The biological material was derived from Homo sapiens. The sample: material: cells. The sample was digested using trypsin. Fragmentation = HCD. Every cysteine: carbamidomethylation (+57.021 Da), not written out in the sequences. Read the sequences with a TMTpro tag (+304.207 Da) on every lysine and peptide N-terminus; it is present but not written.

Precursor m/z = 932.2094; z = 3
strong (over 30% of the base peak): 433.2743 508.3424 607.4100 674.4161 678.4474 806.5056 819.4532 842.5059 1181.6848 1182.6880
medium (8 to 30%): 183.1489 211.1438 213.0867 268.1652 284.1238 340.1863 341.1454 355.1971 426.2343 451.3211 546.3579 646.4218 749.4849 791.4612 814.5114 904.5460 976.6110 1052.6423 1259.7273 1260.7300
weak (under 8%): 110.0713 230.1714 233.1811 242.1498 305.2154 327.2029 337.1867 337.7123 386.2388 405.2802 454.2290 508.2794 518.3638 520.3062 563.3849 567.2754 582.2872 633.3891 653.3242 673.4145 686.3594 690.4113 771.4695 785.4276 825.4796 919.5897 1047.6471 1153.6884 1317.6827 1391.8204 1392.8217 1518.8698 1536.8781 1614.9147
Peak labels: 674.4161 (b3) | 842.5059 (b5) | 508.3424 (y2) | 607.4100 (y3) | 806.5056 (y6) | 1182.6880 (b8 M+1) | 1181.6848 (b8) | 433.2743 (b1) | 678.4474 (y4) | 546.3579 (b2) | 183.1489 (internal PL-28) | 340.1863 (internal PLE) | 211.1438 (internal PL) | 451.3211 (y1) | 814.5114 (a5) | 749.4849 (y5) | 1260.7300 (b9-18) | 213.0867 (internal PD) | 1259.7273 (y11) | 976.6110 (y8) | 1052.6423 (b7) | 355.1971 (internal PLGS) | 646.4218 (a3) | 268.1652 (internal PLG) | 284.1238 (internal PDA) | 341.1454 (internal PDAG) | 305.2154 (cleaved tag) | 771.4695 (b4) | 454.2290 (internal PDAGL) | 919.5897 (y7) | 1047.6471 (y9) | 1392.8217 (b10 M+1) | 508.2794 (internal PAPLE) | 405.2802 (a1) | 567.2754 (internal PLGSPD) | 518.3638 (a2) | 1391.8204 (b10) | 825.4796 (b5-17) | 242.1498 (internal LQ) | 1614.9147 (b13-18) | 1153.6884 (a8)
ID: QLQPAPLEPLGSPDAGLGAAVGK [90%]
Formula: C113[13C]14H210N28[15N]4O37 | Calculated mass: 2793.5886 Da | Mass error: +6.4 ppm | Backbone bonds with an ion: 18 of 22 | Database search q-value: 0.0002 | Order not fixed by the main ion series: P6-L7, P9-L10, G11-S12, P13-D14